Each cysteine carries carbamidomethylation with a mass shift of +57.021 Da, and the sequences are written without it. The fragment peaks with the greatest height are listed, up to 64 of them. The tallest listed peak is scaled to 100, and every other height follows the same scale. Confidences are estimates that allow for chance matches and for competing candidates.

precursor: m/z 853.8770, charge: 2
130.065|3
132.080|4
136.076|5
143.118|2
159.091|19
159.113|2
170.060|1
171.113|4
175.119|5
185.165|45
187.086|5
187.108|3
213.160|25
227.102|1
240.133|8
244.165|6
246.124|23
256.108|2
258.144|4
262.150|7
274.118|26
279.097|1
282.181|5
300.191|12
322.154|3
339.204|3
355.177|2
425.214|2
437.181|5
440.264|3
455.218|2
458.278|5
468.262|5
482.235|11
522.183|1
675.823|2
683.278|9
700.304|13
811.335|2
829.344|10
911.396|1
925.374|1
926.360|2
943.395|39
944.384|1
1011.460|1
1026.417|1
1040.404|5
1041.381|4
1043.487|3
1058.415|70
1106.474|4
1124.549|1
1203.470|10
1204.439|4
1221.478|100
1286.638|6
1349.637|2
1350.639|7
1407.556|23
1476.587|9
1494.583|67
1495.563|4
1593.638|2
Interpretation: LVSWYDNEW(diox)GYSR
Reliability: fairly confident, 90%
Other possibilities: none
Modifications: dioxidation on W9; Chemical formula: C78H103N19O25; Theoretical neutral mass: 1705.7372 Da; Precursor error: +1.3 ppm; Intensity explained: 85%; Protein match: Glyceraldehyde-3-phosphate dehydrogenase (GPD, Q8WZN0); Organism: Sordaria macrospora
Ion assignments: 136.08 [imm. Y] | 159.09 [imm. W] | 159.11 [internal-VS-CO] | 175.12 [y1] | 185.17 [a2] | 187.11 [internal-VS] | 213.16 [b2] | 246.12 [internal-SW-CO] | 256.11 [internal-SW-H2O] | 262.15 [y2] | 274.12 [internal-SW] | 279.10 [internal-YD] | 282.18 [b3-H2O] | 300.19 [b3] | 425.21 [y3] | 437.18 [internal-SWY] | 468.26 [b4-H2O] | 482.24 [y4] | 522.18 [internal-YDNE] | 683.28 [y5-NH3] | 700.30 [y5] | 811.34 [y6-H2O] | 829.34 [y6] | 925.37 [y7-H2O] | 926.36 [y7-NH3] | 943.40 [y7] | 1040.40 [y8-H2O] | 1041.38 [y8-NH3] | 1058.42 [y8] | 1203.47 [y9-H2O] | 1221.48 [y9] | 1407.56 [y10] | 1476.59 [y11-H2O] | 1494.58 [y11]

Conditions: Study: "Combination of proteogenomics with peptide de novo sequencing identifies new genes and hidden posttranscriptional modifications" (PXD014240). This one is from Sordaria macrospora. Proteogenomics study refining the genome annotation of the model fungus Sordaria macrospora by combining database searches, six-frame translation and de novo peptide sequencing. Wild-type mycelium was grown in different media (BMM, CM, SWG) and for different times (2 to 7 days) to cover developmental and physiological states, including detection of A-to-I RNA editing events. The sample: strain: R19027 (wild type); genotype: wild type; genome: PRJNA391581; material: mycelium; time: 7 days; medium: BMM liquid medium; method: trypsin digestion, pH 8. The enzyme used for digestion was trypsin.